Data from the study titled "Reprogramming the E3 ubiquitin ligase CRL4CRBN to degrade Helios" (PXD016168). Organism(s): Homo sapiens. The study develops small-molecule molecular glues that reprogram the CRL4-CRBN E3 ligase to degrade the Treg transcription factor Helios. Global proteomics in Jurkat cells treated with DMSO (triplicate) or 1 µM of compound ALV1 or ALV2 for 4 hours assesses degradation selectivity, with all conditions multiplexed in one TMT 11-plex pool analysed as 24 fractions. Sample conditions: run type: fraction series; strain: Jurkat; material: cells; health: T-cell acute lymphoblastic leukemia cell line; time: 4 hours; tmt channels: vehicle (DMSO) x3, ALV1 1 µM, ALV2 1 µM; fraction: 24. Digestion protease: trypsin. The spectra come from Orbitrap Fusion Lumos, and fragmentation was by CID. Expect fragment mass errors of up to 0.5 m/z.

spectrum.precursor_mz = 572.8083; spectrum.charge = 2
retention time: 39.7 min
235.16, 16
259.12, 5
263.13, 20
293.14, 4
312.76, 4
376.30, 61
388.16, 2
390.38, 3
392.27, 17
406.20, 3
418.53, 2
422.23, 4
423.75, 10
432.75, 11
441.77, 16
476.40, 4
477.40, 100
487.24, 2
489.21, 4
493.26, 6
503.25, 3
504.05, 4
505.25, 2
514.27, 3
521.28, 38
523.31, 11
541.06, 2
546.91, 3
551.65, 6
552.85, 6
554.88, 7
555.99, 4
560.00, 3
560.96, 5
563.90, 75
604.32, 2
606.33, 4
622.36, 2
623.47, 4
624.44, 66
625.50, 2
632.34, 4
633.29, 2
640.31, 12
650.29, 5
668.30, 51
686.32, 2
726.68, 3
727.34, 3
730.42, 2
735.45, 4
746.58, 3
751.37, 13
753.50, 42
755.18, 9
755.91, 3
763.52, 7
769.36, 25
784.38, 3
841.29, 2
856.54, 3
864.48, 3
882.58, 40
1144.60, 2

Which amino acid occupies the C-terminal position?
K, that is, lysine.

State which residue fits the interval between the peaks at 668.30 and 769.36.
Here the gap is 101.06, a match for threonine (T) with its residue mass of 101.05.

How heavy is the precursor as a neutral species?
Evaluating 2 × (m/z − 1.00728) gives 1143.602 Da.

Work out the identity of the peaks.
477.40 is y2; 563.90 is p-H2O(2+); 624.44 is y3; 376.30 is y1; 668.30 is b5; 753.50 is y4; 882.58 is y5; 521.28 is b4; 769.36 is b6; 263.13 is b2; 392.27 is b3; 235.16 is a2; 441.77 is y5(2+); 751.37 is b6-H2O; 640.31 is a5; 432.75 is y5-H2O(2+); 523.31 is y6(2+); 493.26 is a4; 650.29 is b5-H2O; 606.33 is y3-H2O; 735.45 is y4-H2O; 864.48 is y5-H2O; 503.25 is b4-H2O; 625.50 is y3 iso1

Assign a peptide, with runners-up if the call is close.
VYEEFTK[+229.1629]
How sure: 99%

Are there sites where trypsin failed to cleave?
Zero.